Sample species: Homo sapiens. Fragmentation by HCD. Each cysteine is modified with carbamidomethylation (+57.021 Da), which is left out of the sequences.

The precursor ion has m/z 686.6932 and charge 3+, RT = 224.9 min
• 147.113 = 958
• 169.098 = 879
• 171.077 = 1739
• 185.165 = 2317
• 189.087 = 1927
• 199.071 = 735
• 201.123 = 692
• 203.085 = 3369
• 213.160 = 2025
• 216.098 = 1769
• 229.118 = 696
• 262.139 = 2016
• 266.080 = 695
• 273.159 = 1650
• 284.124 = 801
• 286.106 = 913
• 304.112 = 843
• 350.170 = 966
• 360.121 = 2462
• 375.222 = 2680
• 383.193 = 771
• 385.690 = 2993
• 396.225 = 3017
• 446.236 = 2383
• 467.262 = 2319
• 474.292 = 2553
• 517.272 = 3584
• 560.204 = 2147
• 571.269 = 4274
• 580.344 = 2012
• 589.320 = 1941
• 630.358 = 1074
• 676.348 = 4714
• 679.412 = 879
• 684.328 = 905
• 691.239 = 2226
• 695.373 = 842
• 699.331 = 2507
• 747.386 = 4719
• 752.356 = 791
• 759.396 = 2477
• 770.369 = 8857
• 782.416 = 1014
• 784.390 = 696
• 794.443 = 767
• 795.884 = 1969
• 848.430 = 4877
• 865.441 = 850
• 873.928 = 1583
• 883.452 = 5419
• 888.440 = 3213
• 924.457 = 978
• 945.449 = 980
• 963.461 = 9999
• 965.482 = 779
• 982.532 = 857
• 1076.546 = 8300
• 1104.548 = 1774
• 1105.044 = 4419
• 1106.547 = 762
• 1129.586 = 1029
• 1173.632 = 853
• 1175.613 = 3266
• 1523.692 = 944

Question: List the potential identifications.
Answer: TSDPAVQAIVLDTASDVLDK
Match probability: 0.99

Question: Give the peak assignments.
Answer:
  147.113 y1+
  262.139 y2+
  375.222 y3+
  474.292 y4+
  589.320 y5+
  676.348 y6+
  747.386 y7+
  848.430 y8+
  963.461 y9+
  1076.546 y10+
  1175.613 y11+
  189.087 b2+
  304.112 b3+
  571.269 b6+
  699.331 b7+
  770.369 b8+
  883.452 b9+
  945.449 y9-H2O+
  171.077 b2-H2O+
  286.106 b3-H2O+
  752.356 b8-H2O+
  865.441 b9-H2O+
  965.482 b10-NH3+
  169.098 internal-PA
  185.165 internal-IV-CO
  201.123 internal-LD-CO
  213.160 internal-IV
  229.118 internal-LD
  284.124 internal-DPA
  383.193 internal-DPAV
  396.225 internal-PAVQ
  467.262 internal-PAVQA
  580.344 internal-PAVQAI